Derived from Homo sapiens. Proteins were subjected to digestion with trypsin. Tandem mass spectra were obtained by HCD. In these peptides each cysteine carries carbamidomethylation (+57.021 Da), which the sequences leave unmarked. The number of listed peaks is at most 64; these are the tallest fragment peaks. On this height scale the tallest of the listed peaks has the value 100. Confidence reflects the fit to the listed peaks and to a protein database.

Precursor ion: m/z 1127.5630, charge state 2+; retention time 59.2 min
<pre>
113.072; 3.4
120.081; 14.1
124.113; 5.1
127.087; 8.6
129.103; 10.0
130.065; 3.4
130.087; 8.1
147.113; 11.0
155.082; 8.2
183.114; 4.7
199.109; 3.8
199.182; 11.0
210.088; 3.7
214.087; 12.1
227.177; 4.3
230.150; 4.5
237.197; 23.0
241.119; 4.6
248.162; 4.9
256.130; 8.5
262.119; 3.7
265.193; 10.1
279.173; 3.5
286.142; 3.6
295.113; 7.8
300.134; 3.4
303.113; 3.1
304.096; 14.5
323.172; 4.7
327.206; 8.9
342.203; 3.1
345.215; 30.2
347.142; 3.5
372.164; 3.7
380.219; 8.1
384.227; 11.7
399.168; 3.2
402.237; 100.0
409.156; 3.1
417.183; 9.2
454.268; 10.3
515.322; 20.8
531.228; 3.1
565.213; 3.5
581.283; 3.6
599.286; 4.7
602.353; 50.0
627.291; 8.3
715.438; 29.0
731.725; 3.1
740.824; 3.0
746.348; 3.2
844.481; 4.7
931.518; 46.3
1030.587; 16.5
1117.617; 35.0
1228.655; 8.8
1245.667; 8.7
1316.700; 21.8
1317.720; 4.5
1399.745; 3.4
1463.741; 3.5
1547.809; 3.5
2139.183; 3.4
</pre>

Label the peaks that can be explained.
F immonium at 120.081 | internal GP-CO at 127.087 | y1-H2O at 129.103 | y1-NH3 at 130.087 | y1 at 147.113 | internal GP at 155.082 | internal PT at 199.109 | a2 at 199.182 | b2 at 227.177 | y2-H2O at 230.150 | y2 at 248.162 | internal GPT at 256.130 | internal NF at 262.119 | internal LDG at 286.142 | internal FM[+15.9949] at 295.113 | internal GMN at 303.113 | internal DGM at 304.096 | y3-H2O at 327.206 | b3 at 342.203 | y3 at 345.215 | internal M[+15.9949]AQ at 347.142 | y4-H2O at 384.227 | y4 at 402.237 | internal NFM[+15.9949] at 409.156 | internal LDGM at 417.183 | y5 at 515.322 | y6 at 602.353 | b6-NH3 at 627.291 | y7 at 715.438 | y8 at 844.481 | y9 at 931.518 | y10 at 1030.587 | y11 at 1117.617 | y12-NH3 at 1228.655 | y12 at 1245.667 | y13 at 1316.700 | y14-CH4SO at 1399.745 | y14 at 1463.741

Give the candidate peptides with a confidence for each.
LLDGMNFM[+15.9949]AQSVSELSLGPTK (0.98)

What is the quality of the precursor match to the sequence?
Computed m/z 1127.5583, giving +4.1 ppm error.

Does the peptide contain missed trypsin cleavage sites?
There are none.

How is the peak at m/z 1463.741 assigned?
That's y14 at m/z 1463.741, in other words the last 14 residues (MAQSVSELSLGPTK), charge 1+.

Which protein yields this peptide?
Zinc finger FYVE domain-containing protein 1 (ZFYVE1, Q9HBF4), residues 560 to 580.